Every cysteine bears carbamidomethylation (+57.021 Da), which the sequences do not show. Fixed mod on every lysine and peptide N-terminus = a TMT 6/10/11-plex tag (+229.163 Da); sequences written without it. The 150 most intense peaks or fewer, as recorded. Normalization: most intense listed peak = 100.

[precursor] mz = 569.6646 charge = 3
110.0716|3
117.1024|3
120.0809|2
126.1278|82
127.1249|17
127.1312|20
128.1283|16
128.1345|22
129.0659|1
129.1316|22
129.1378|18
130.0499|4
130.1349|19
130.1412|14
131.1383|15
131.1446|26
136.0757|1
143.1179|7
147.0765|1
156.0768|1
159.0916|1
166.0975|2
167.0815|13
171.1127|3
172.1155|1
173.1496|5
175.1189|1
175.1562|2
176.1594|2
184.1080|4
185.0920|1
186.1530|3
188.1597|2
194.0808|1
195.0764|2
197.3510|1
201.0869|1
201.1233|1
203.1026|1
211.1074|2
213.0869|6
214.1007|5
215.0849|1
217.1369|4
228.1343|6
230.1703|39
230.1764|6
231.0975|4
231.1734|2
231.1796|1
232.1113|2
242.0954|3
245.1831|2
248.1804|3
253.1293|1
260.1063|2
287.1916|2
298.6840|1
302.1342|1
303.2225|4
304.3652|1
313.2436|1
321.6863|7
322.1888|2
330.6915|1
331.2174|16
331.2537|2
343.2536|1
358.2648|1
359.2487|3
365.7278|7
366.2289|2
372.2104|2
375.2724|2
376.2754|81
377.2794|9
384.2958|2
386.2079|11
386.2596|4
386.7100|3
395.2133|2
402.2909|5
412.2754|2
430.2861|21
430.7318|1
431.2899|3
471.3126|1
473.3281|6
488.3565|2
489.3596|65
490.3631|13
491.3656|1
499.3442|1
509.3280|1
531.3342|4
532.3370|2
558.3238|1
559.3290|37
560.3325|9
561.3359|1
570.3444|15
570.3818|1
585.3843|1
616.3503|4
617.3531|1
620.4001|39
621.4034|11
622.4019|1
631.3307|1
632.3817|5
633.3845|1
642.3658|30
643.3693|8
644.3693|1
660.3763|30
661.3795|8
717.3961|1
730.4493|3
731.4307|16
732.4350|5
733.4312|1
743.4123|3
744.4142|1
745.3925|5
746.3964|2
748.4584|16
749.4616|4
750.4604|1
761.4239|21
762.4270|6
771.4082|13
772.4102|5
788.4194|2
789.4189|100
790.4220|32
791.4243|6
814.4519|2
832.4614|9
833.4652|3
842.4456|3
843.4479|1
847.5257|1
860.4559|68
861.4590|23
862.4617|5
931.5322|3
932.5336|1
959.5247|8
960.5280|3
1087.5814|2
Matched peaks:
- 126.1278: reporter ion
- 127.1249: reporter ion
- 127.1312: reporter ion
- 128.1283: reporter ion
- 128.1345: reporter ion
- 129.1316: reporter ion
- 129.1378: reporter ion
- 130.1349: reporter ion
- 130.1412: reporter ion
- 131.1383: reporter ion
- 131.1446: reporter ion
- 143.1179: AV-CO internal
- 171.1127: AV internal
- 201.0869: EA internal
- 203.1026: ET-CO internal
- 213.0869: ET-H2O internal
- 228.1343: VQ internal
- 230.1703: cleaved tag
- 231.0975: ET internal
- 231.1734: cleaved tag iso1
- 232.1113: QM-CO internal
- 245.1831: y(2)++
- 260.1063: QM internal
- 302.1342: TEA internal
- 303.2225: a(1)+
- 331.2174: b(1)+
- 358.2648: y(1)-H2O+
- 359.2487: y(1)-NH3+
- 376.2754: y(1)+
- 377.2794: y(1)+ iso1
- 402.2909: a(2)+
- 412.2754: b(2)-H2O+
- 430.2861: b(2)+
- 431.2899: b(2)+ iso1
- 489.3596: y(2)+
- 490.3631: y(2)+ iso1
- 491.3656: y(2)+ iso2
- 531.3342: a(3)+
- 532.3370: a(3)+ iso1
- 559.3290: b(3)+
- 560.3325: b(3)+ iso1
- 561.3359: b(3)+ iso2
- 620.4001: y(3)+
- 621.4034: y(3)+ iso1
- 622.4019: y(3)+ iso2
- 632.3817: a(4)+
- 633.3845: a(4)+ iso1
- 642.3658: b(4)-H2O+
- 643.3693: b(4)-H2O+ iso1
- 644.3693: b(4)-H2O+ iso2
- 660.3763: b(4)+
- 661.3795: b(4)+ iso1
- 730.4493: y(4)-H2O+
- 731.4307: y(4)-NH3+
- 732.4350: y(4)-NH3+ iso1
- 748.4584: y(4)+
- 749.4616: y(4)+ iso1
- 750.4604: y(4)+ iso2
- 761.4239: a(5)+
- 762.4270: a(5)+ iso1
- 771.4082: b(5)-H2O+
- 772.4102: b(5)-H2O+ iso1
- 789.4189: b(5)+
- 790.4220: b(5)+ iso1
- 791.4243: b(5)+ iso2
- 832.4614: a(6)+
- 833.4652: a(6)+ iso1
- 842.4456: b(6)-H2O+
- 843.4479: b(6)-H2O+ iso1
- 847.5257: y(5)+
- 860.4559: b(6)+
- 861.4590: b(6)+ iso1
- 862.4617: b(6)+ iso2
- 931.5322: a(7)+
- 932.5336: a(7)+ iso1
- 959.5247: b(7)+
- 960.5280: b(7)+ iso1
- 1087.5814: b(8)+
Putative peptide: TVETEAVQMLK
ID confidence: confident, 99%
Intensity explained: 86%; Bonds covered: 10 of 10; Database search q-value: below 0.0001; Source protein: Serine/threonine-protein phosphatase 2A 56 kDa regulatory subunit delta isoform (PPP2R5D, Q14738); Protein positions: 550-560; Observed mass: 1705.972 Da

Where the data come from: Organism(s): Homo sapiens. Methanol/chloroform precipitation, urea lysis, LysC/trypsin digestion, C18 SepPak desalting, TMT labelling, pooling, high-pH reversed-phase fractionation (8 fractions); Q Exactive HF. The sample: run type: fraction series; material: cells; fraction: 4. Proteins were cut into peptides with trypsin. MS2 spectra: HCD, acquired on Q Exactive HF.